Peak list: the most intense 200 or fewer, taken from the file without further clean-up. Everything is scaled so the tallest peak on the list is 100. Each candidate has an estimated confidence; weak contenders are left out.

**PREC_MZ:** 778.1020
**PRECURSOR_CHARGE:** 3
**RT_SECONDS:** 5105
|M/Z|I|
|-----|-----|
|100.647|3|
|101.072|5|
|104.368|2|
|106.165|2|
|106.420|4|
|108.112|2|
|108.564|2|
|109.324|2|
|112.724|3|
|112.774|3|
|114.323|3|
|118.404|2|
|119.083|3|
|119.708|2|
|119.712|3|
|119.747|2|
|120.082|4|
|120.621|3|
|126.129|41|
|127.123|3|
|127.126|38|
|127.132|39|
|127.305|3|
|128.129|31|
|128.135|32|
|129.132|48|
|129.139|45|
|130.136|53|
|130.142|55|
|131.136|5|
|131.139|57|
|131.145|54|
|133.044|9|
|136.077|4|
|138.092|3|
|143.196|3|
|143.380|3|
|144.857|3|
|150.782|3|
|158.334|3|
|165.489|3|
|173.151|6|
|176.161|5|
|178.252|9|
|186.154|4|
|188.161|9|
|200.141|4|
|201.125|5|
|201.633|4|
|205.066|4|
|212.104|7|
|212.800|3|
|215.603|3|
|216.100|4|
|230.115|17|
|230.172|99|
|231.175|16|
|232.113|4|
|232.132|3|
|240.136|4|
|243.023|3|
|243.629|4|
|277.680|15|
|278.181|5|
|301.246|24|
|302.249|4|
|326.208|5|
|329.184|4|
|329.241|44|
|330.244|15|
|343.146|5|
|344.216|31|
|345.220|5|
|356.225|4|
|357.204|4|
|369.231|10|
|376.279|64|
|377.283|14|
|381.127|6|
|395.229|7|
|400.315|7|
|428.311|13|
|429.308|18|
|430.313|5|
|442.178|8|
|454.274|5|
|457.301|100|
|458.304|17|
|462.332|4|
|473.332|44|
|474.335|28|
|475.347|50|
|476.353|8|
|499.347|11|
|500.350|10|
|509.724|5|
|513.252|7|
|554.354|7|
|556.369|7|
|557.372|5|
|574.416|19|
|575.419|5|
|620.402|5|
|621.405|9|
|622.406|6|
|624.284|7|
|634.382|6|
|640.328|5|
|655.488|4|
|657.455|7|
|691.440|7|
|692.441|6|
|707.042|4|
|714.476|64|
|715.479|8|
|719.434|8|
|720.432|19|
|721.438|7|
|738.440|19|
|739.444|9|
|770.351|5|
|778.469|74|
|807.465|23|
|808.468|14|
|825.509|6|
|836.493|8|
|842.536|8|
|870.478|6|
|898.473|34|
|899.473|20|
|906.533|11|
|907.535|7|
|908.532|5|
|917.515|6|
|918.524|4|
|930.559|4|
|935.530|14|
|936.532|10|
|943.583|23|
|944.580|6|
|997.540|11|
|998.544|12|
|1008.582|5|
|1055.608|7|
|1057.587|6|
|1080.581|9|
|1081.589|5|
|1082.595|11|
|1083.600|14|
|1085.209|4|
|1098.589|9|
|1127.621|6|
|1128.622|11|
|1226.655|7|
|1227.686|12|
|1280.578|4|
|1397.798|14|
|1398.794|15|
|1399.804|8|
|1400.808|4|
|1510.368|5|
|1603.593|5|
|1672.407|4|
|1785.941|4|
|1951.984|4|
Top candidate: [TMT6plex]-NLPPSC[Carbamidomethyl]VTQVTQGM[Oxidation]VVK[TMT6plex] [99%]
PTMs: a TMT 6/10/11-plex tag on the N-terminus, carbamidomethylation on C6, oxidation on M14 and a TMT 6/10/11-plex tag on K17; Formula: C95[13C]8H176N24[15N]2O30S2; Mass error: +6.2 ppm; Bonds covered: 12 of 16; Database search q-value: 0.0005; Source protein: Formate dehydrogenase, alpha subunit (Dhaf_1398, B8FNS9); Taxon: Desulfitobacterium hafniense
Labelled peaks: imm Q 101.072 | tag reporter 126.129 | tag reporter 127.123 | tag reporter 127.126 | tag reporter 127.132 | tag reporter 128.129 | tag reporter 128.135 | tag reporter 129.132 | tag reporter 129.139 | tag reporter 130.136 | tag reporter 130.142 | tag reporter 131.136 | tag reporter 131.139 | tag reporter 131.145 | imm C(cam) 133.044 | intact tag 230.172 | intact tag M+1 231.175 | internal VTQ 329.184 | b1+ 344.216 | b1+ M+1 345.220 | y1+ 376.279 | y1+ M+1 377.283 | internal LPPS 395.229 | a2+ 429.308 | a2+ M+1 430.313 | internal PPSC[Carbamidomethyl] 442.178 | b2+ 457.301 | b2+ M+1 458.304 | y2+ 475.347 | y2+ M+1 476.353 | b3+ 554.354 | y3+ 574.416 | y3+ M+1 575.419 | b4-NH3+ 634.382 | y4-CH4SO+ 657.455 | y5-CH4SO+ 714.476 | y5-CH4SO+ M+1 715.479 | b5-H2O+ 720.432 | b5-H2O+ M+1 721.438 | b5+ 738.440 | b5+ M+1 739.444 | y6-CH4SO+ 842.536 | a6+ 870.478 | b6+ 898.473 | b6+ M+1 899.473 | y6+ 906.533 | y6+ M+1 907.535 | y6+ M+2 908.532 | y7-CH4SO+ 943.583 | y7-CH4SO+ M+1 944.580 | b7+ 997.540 | b7+ M+1 998.544 | b8-H2O+ 1080.581 | b8+ 1098.589 | b9+ 1226.655
Another precursor seems to contribute: [TMT6plex]-VVAGYSQFPK[TMT6plex], charge 2, m/z 777.46; its peaks: b2+ 428.311 | y2+ 473.332 | b3+ 499.347 | b4+ 556.369 | y3+ 620.402 | b5+ 719.434 | b8+ 1081.589

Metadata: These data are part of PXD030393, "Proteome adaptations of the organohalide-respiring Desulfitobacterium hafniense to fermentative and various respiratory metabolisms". Derived from Desulfitobacterium hafniense DCB-2. The sample: strain: DCB-2; material: cells; extract: OFF-Gel peptide fraction; fraction: 12. The sample was digested using trypsin. Recorded with HCD fragmentation (instrument: Orbitrap Fusion Lumos).